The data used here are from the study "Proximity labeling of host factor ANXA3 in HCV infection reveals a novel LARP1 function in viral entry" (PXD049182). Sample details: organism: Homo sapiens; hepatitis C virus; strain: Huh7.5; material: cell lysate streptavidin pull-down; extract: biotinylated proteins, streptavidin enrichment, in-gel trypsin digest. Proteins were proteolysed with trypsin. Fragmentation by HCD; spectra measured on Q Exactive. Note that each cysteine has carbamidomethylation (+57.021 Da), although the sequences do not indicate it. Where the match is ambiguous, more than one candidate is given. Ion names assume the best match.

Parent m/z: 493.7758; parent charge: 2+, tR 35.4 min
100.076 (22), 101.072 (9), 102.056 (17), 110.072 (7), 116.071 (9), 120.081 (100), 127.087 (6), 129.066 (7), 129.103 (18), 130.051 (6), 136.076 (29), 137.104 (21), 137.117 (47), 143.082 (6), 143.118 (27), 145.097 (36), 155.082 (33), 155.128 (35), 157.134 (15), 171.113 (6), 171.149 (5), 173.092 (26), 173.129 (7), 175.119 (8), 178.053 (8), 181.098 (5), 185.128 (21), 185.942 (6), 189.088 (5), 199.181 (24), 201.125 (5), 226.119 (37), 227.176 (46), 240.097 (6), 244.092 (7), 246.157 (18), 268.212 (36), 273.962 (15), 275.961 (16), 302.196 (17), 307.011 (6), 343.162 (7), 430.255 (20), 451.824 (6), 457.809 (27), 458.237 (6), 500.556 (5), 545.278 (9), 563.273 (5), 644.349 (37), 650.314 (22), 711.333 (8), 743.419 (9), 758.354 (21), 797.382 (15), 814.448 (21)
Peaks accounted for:
  155.128 y1 +K[Label:13C(6)15N(2)]
  302.196 y2 +F
  430.255 y4 +GA
  545.278 y5 +D
  644.349 y6 +V
  743.419 y7 +V
  814.448 y8 +A
  173.092 b2 +AT
  137.117 y1-H2O
  155.082 b2-H2O
  226.119 b3-H2O
  145.097 a2
  244.092 internal DGA
  343.162 internal VDGA
  120.081 F immonium
Leading candidate: ATAVVDGAFK[Label:13C(6)15N(2)]
Match probability: 0.99
PTMs: a heavy SILAC label on K10
Calculated monoisotopic mass: 985.5324 Da
Precursor error: +4.7 ppm
Matched intensity: 44%
Bonds covered: 7 of 9
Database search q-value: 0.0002
From protein: Peroxiredoxin-2 (PRDX2, P32119)